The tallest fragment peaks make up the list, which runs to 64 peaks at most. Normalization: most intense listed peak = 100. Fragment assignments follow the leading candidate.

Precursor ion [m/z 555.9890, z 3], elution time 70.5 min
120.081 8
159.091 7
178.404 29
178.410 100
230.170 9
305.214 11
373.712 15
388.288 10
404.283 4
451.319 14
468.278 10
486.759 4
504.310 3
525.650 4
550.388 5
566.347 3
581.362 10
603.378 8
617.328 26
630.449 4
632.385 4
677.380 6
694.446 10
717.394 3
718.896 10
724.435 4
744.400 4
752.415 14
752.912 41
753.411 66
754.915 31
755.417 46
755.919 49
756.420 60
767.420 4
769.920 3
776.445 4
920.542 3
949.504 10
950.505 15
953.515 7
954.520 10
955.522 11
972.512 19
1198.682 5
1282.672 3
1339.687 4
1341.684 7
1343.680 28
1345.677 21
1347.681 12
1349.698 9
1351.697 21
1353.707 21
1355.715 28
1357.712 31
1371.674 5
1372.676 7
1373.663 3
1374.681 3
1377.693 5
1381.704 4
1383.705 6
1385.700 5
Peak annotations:
305.214 → whole tag
451.319 → y1
468.278 → b1
486.759 → y5++
581.362 → b2
694.446 → b3
724.435 → y3
972.512 → y5
1198.682 → y7
Putative peptide: [+304.2071]-YLIPELC[+57.0215]K[+304.2071] and a sodium ion in place of a proton (+21.982 Da), position not fixed by the fragments - about even

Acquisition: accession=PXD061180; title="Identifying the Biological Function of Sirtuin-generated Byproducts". This sample is of Homo sapiens origin. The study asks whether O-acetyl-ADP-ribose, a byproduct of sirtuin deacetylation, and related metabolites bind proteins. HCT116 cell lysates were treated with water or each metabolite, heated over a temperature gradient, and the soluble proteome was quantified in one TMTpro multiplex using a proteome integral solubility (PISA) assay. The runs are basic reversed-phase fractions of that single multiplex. The sample: strain: HCT116; material: cell lysate; extract: soluble fraction after 48-58 °C heat gradient; multiplexed treatments: water control, O-acetyl-ADP-ribose, ADP-ribose, nicotinamide, NAD, AMP (1 mM each). For digestion, trypsin was used. Setup: Orbitrap Fusion Lumos, HCD.